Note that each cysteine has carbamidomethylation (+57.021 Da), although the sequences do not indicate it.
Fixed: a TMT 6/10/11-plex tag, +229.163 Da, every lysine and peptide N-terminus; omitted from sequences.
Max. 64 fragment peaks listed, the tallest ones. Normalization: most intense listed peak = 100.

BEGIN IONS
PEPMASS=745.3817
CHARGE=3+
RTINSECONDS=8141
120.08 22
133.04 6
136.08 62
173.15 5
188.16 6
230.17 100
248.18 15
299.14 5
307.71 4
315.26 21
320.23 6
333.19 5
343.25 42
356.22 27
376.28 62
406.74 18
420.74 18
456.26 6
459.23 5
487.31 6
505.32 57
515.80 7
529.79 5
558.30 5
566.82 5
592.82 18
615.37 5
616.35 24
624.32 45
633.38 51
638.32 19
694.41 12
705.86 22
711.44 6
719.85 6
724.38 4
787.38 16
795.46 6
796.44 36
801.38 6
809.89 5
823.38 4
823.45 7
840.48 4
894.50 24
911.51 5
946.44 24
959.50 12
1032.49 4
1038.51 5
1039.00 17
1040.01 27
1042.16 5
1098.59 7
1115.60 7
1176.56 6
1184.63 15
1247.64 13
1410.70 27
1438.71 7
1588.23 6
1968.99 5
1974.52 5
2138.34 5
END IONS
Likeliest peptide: IPRDEAFGCYYQEK (99%)
Monoisotopic mass: 2233.1243 Da | Error: -0.5 ppm | Bond coverage: 11 of 13 | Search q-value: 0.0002 | Protein match: Signal transducer and activator of transcription 2 (STAT2, P52630) | Precursor neutral mass: 2233.123 Da
Peak identities: 376.28 [y1], 505.32 [y2], 633.38 [y3], 796.44 [y4], 959.50 [y5], 1176.56 [y7], 946.44 [y13^2], 343.25 [b1], 711.44 [b4], 356.22 [b4^2], 840.48 [b5], 420.74 [b5^2], 911.51 [b6], 456.26 [b6^2], 529.79 [b7^2], 1115.60 [b8], 558.30 [b8^2], 638.32 [b9^2], 1438.71 [b10], 719.85 [b10^2], 801.38 [b11^2], 487.31 [y2-18], 615.37 [y3-18], 616.35 [y3-17], 694.41 [b4-17], 823.45 [b5-17], 1098.59 [b8-17], 315.26 [a1], 1410.70 [a10], 120.08 [imm F], 133.04 [imm C(cam)], 136.08 [imm Y], 230.17 [cleaved tag]

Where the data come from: The sample was taken from Homo sapiens. The sample: material: lung tissue; clinical group: never-smoker lung adenocarcinoma without EGFR or ALK alteration; extract: tryptic peptides, high-pH reversed-phase fraction, global proteome; fraction: 16. Digest: trypsin. These are HCD spectra acquired on Q Exactive.